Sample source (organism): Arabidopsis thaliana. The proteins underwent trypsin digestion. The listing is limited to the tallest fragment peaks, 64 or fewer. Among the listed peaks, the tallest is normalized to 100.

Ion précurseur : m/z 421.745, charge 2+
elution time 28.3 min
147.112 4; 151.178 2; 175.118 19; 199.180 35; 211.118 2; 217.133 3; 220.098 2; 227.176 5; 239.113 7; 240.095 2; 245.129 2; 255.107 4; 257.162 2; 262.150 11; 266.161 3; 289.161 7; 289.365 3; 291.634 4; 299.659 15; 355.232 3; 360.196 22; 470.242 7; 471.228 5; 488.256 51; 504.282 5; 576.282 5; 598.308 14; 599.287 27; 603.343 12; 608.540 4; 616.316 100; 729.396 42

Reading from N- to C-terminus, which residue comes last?
R, arginine.

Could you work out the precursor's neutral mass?
Computed: 841.475 Da. Method: (m/z − 1.00728) × 2.

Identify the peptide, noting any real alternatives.
ILQQANR [confident, 99%]

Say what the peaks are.
175.118: y1+ | 199.180: a2+ | 227.176: b2+ | 289.161: y2+ | 355.232: b3+ | 360.196: y3+ | 470.242: y4-H2O+ | 471.228: y4-NH3+ | 488.256: y4+ | 599.287: y5-NH3+ | 616.316: y5+ | 729.396: y6+

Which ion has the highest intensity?
Identity of m/z 616.316: y5+ - the last 5 residues (QQANR), charge 1+.

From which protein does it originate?
Dynamin-related protein 3B (DRP3B, Q8LFT2), residues 729 to 735 (other genes whose proteins hold it: 4).

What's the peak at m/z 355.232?
The signal at m/z 355.232 is annotated b3+: the first 3 residues (ILQ), charge 1+.